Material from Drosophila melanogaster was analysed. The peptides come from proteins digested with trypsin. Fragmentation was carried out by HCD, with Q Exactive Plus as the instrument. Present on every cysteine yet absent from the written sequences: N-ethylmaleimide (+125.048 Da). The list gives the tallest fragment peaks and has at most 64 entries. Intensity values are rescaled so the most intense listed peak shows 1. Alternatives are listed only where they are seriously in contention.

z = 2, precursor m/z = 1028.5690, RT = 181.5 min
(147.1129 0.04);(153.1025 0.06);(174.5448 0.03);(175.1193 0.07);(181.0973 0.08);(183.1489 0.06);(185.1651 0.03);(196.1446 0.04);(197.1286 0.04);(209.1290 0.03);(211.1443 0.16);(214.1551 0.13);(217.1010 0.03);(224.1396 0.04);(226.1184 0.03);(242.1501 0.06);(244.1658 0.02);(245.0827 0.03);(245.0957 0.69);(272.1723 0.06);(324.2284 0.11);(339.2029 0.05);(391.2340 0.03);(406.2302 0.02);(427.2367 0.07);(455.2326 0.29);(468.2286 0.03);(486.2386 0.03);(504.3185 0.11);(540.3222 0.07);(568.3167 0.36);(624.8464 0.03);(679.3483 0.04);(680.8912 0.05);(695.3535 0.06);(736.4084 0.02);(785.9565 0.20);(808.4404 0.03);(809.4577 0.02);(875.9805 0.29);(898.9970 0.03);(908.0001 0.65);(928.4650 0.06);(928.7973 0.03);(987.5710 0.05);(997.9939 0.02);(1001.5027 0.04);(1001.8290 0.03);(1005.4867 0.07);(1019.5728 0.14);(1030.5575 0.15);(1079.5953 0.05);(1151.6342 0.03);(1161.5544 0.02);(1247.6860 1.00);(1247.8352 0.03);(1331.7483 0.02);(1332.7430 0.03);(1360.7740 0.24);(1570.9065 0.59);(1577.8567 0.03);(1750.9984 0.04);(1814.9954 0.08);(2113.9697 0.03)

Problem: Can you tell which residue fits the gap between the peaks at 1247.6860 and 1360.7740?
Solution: The residue matching the gap of 113.0880 is leucine or isoleucine (L/I), residue mass 113.0841.

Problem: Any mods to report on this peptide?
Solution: Yes, namely oxidation on M4.

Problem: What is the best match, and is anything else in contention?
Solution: QIPM(+15.99)PILPAGITISTTSTAK (99%)

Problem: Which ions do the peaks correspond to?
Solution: 1247.69 y13, 245.10 int. PM(+15.99), 908.00 y18^2+, 1570.91 y16, 568.32 int. PM(+15.99)PIL, 455.23 int. IPM(+15.99)P, 1360.77 y14, 785.96 y16^2+, 211.14 int. IP, 1019.57 precursor-H2O^2+, 214.16 a2, 324.23 int. PIL, 1815.00 y18, 242.15 b2, 183.15 int. IP-CO, 695.35 y7, 680.89 y14^2+, 1079.60 y11, 339.20 b3, 224.14 b2-H2O, 1751.00 y18-CH4SO, 679.35 b6-NH3, 147.11 y1, 217.10 int. PM(+15.99)-CO, 486.24 b4, 808.44 y8, 899.00 y18-H2O^2+, 468.23 b4-H2O, 226.12 int. PAG, 809.46 b7, 406.23 y4

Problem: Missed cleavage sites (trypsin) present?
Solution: Missed cleavages: none.

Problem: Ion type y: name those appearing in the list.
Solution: y1, y4, y7, y8, y11, y13, y14, y16 and y18.